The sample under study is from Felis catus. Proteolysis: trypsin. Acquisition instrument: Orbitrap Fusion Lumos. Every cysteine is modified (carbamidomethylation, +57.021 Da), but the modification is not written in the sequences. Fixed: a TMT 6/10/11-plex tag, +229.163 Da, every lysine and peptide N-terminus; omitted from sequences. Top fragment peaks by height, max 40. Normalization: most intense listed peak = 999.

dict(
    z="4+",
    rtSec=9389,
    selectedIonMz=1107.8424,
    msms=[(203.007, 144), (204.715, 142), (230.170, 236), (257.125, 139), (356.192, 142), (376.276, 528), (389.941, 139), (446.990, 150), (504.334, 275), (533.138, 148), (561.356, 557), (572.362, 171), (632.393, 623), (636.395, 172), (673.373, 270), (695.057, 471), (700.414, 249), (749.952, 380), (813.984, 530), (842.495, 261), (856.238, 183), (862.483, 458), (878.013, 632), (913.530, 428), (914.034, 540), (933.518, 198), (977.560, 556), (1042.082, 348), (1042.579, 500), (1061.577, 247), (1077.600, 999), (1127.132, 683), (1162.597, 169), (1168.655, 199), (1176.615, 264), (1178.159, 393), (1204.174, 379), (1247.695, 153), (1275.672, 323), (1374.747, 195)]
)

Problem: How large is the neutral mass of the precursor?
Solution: Applying (m/z − 1.00728) × 4 yields 4427.340 Da.

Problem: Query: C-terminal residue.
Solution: Lysine (K).

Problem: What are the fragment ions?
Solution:
- y1+ +K, 376.276
- y2+ +Q, 504.334
- y3+ +G, 561.356
- y4+ +A, 632.393
- y6+ +TE, 862.483
- y7+ +A, 933.518
- y8+ +Q, 1061.577
- y9+ +D, 1176.615
- y10+ +V, 1275.672
- y11+ +V, 1374.747
- b4+, 673.373
- b6++ +LK, 572.362
- b7++ +Q, 636.395
- b8++ +Q, 700.414
- b9++ +V, 749.952
- b10++ +Q, 813.984
- b11++ +G, 842.495
- b12++ +A, 878.013
- b13++ +A, 913.530
- b14++ +Q, 977.560
- b15++ +E, 1042.082
- b16++ +A, 1077.600
- b17++ +V, 1127.132
- b18-H2O++, 1168.655
- b19-H2O++, 1204.174
- internal QQ, 257.125
- internal QQV, 356.192
- intact tag, 230.170
- b13++ M+1, 914.034
- b15++ M+1, 1042.579

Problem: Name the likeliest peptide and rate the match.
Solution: SLQDLKQQVQGAAQEAVTAAGSSAQQVVDQATEAGQK (99%)

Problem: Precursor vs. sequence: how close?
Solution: A theoretical m/z of 1107.8448 puts the error at -2.2 ppm.

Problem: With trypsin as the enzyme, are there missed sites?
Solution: Cleavage did not occur after K6; the total is 1.

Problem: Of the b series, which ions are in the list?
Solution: b4, b6, b7, b8, b9, b10, b11, b12, b13, b14, b15, b16 and b17.